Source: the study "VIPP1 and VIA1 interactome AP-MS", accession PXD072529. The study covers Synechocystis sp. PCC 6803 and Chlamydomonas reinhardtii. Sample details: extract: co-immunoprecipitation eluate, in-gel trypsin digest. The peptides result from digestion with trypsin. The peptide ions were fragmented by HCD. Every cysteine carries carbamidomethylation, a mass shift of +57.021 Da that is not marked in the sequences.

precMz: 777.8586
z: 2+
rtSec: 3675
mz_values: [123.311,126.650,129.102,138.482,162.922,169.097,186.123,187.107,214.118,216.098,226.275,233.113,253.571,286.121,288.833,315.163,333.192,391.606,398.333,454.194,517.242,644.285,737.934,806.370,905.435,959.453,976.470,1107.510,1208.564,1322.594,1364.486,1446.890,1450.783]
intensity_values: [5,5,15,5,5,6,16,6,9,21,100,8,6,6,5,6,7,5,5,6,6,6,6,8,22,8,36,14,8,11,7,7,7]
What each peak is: y2 = 233.113; b2 = 186.123; b3 = 333.192; b7 = 806.370; b8 = 905.435; b9 = 976.470; b10 = 1107.510; b11 = 1208.564; b12 = 1322.594; b2-NH3 = 169.097; b9-NH3 = 959.453; internal TNV = 315.163
Rank 1: GKFTEQDVAMTNVD
How sure: near certain
Modified residues: none | Chemical formula: C65H103N17O25S | Matched intensity: 38% | Bonds covered: 8 of 13 | Observed mass: 1553.703 Da | Order not shown by the fragments: G1-K2, T4-D7, V13-D14